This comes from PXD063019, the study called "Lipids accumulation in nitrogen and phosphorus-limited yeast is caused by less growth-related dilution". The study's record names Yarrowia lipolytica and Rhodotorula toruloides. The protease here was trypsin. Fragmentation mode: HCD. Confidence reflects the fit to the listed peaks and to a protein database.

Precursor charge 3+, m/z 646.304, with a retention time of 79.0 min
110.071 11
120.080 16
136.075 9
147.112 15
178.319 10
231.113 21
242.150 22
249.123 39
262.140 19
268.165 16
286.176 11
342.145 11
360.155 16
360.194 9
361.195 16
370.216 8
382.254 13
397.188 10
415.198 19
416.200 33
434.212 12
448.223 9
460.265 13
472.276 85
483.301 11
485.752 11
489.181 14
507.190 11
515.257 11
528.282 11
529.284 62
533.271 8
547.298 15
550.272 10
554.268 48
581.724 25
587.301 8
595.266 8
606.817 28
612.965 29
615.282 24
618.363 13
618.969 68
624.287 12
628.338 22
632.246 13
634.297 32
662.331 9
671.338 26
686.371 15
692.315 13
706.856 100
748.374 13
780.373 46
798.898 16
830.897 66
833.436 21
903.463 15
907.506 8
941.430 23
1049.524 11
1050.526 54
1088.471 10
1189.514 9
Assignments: immonium H 110.071, immonium F 120.080, y1 147.112, a2 249.123, y2 262.140, b3-H2O 360.155, y4 472.276, y8++ 485.752, b4-H2O 507.190, y9++ 550.272, y14+++ 554.268, y5 587.301, y10++ 606.817, y11-H2O++ 662.331, y11++ 671.338, y6 686.371, y12++ 706.856, y13-CH4SO++ 748.374, y13++ 780.373, y14-CH4SO++ 798.898, y14++ 830.897, y7 833.436
Hits: {"EFTM[Oxidation]AEIEHFVDPLDK": "confident"}
Mods: oxidation on M4 | Formula: C87H129N19O29S | Backbone bonds with an ion: 13 of 15 | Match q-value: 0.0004 | Precursor neutral mass: 1935.890 Da | Residues the ladder does not order: E1-F2, P13-L14